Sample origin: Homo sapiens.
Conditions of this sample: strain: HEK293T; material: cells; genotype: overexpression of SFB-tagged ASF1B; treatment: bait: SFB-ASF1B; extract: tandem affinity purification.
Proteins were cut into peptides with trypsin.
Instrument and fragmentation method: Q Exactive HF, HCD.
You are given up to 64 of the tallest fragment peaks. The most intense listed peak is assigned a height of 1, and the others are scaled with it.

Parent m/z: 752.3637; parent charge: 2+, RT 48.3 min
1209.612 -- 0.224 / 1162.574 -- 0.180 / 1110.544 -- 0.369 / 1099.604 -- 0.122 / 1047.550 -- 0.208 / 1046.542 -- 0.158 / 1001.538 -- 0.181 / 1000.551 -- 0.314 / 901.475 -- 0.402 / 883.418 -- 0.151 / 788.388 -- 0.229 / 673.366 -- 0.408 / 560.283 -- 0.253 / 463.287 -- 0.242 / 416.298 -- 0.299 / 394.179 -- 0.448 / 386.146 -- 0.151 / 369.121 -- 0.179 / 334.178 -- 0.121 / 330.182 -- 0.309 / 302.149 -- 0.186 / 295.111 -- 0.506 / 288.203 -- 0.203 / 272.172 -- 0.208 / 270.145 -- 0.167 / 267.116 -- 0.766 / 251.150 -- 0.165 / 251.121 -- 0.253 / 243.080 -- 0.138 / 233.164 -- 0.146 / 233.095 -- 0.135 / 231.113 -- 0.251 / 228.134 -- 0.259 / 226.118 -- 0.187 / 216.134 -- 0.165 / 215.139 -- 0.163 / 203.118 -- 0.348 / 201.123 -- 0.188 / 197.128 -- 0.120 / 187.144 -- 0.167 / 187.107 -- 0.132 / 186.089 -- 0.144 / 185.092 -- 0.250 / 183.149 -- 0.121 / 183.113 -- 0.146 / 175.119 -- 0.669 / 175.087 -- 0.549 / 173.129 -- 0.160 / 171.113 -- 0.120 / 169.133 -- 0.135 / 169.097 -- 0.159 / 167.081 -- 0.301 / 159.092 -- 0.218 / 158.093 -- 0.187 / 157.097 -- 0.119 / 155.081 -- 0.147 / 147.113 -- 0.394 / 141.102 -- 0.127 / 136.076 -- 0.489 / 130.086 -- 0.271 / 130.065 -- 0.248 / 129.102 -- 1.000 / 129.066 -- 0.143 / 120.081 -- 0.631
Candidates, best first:
* M[Oxidation]FVGGLSW[Dioxidation]DTSKK (tentative)
Observed mass: 1502.713 Da
Fragment assignments: 120.081 imm(F), 129.102 y(1)-H2O, 130.086 y(1)-NH3, 147.113 y(1), 159.092 imm(W), 228.134 internal GGL, 231.113 b(2)-CH4SO, 267.116 a(2), 295.111 b(2), 330.182 b(3)-CH4SO, 394.179 b(3), 463.287 y(4), 883.418 y(7), 1110.544 y(10), 1209.612 y(11)